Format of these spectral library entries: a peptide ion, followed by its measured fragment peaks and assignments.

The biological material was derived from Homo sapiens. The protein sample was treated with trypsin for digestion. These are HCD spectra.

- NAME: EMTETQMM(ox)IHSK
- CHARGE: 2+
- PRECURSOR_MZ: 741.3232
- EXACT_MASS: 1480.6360
mass	Intensity	assignment
147.112	11	y1
167.055	9
167.081	28
185.091	48
203.102	20	int. TE-CO
213.087	19	int. TE-H2O
215.084	11
216.133	10	y2-H2O
225.097	11	int. HS
230.112	8	int. TQ
231.097	42	int. TE
233.095	74	a2
234.144	48	y2
243.078	19	b2-H2O
261.089	43	b2
299.060	51
314.133	11	int. TET-H2O
316.131	9
326.115	31
332.144	16	int. TET
344.126	57	b3-H2O
353.191	14	y3-H2O
359.027	22
362.135	13	b3
371.203	74	y3
415.036	13
427.162	8
455.157	30
473.168	21	b4-H2O
484.285	31	y4
496.236	30	y8++
551.748	15	y9-H2O++
556.204	19
567.325	18	y5-CH4SO
574.215	21	b5-H2O
579.281	12	y10-CH4SO++
602.276	19	y10-H2O++
611.281	45	y10++
631.321	27	y5
684.257	11
691.309	16
698.364	28	y6-CH4SO
700.317	28
702.269	9	b6-H2O
709.322	24	parent-CH4SO++
723.313	29
732.316	47	parent-H2O++
744.342	8
762.361	62	y6
809.394	15
826.420	17	y7-CH4SO
833.314	8	b7-H2O
872.405	9	y7-H2O
873.396	28	y7-NH3
890.420	54	y7
927.469	45	y8-CH4SO
974.424	8
991.466	100	y8
1056.517	24	y9-CH4SO
1102.499	11	y9-H2O
1120.509	39	y9
1139.537	8
1157.559	27	y10-CH4SO
1221.555	61	y10
Probability correct: 0.99

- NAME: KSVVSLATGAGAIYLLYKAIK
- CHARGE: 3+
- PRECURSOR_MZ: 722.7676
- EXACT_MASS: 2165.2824
mass	Intensity	assignment
101.071	21
102.055	12
104.053	20
120.081	44
129.102	100	y1-H2O
130.086	26	y1-NH3
136.075	93	immonium Y
147.112	37	y1
159.092	15
173.128	12
175.118	20
183.149	24
185.165	19
211.144	16
213.159	22
227.102	14
244.129	13
249.159	27	int. IY-CO
272.124	29
277.155	21	int. IY
292.165	12	int. YK
331.234	17	y3
356.144	15
390.238	13	int. IYL
413.243	12	b9-H2O++
442.282	21
459.331	15	y4
476.285	12	int. LYKA
486.282	22	b11++
506.316	17	y8++
521.799	15	b12++
560.340	16
589.369	14
614.386	14	b6
622.392	46	y5
652.321	31
673.422	20
735.476	61	y6
752.437	15
765.404	12
797.423	12
817.887	19
843.498	20	b9
848.564	51	y7
852.437	27
865.519	14
873.401	15
877.505	12
883.557	41
896.490	13
926.519	12
947.431	14
971.552	30	b11
975.391	18
980.497	25
981.491	30
1011.623	86	y8
1013.608	11
1025.558	16	b12-NH3
1042.588	76	b12
1088.482	17
1124.709	22	y9
1155.674	26	b13
1252.760	20	y11
Probability correct: 0.99

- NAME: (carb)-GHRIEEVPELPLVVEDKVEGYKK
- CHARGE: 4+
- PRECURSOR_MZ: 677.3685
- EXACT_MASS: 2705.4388
mass	Intensity	assignment
129.102	25	y1-H2O
136.076	5	immonium Y
147.113	10	y1
183.149	25	int. LP-CO
199.108	20	int. PE-CO
199.181	20
211.144	39	int. LP
215.138	5
227.103	73	int. PE
227.175	16
275.208	8	y2
310.213	24	int. PLV
318.664	20	b5++
333.172	5
340.186	40	int. PEL
369.189	13
374.673	9	b6-NH3++
383.185	86	b6++
394.192	5	b3
409.281	7	int. PLVV
418.722	12
432.720	25	b7++
481.246	6	b8++
495.292	13	y4
507.278	5	b4
545.766	12	b9++
550.323	6	int. PELPL
597.824	11	y10++
615.010	11	y16+++
624.338	11	y5
636.323	14	b5
647.359	12	y11++
649.392	6	int. PELPLV
653.351	7	int. PLVVED
703.901	8	y12++
713.346	5
722.355	9
723.406	9	y6
737.370	12	a6
743.418	7	y13-H2O++
748.338	11	b6-NH3
752.425	55	y13++
765.364	100	b6
808.967	18	y14++
821.426	7
828.376	12
836.436	17	a7
851.502	15	y7
864.432	61	b7
880.510	5
922.014	17	y16++
949.465	5
966.522	10	y8
1009.552	7
1014.452	19
1090.525	20	b9
1095.566	24	y9
1127.535	20
1194.636	36	y10
1203.614	9	b10
1293.699	16	y11
1357.734	5
1406.785	8	y12
1503.843	26	y13
Probability correct: 0.99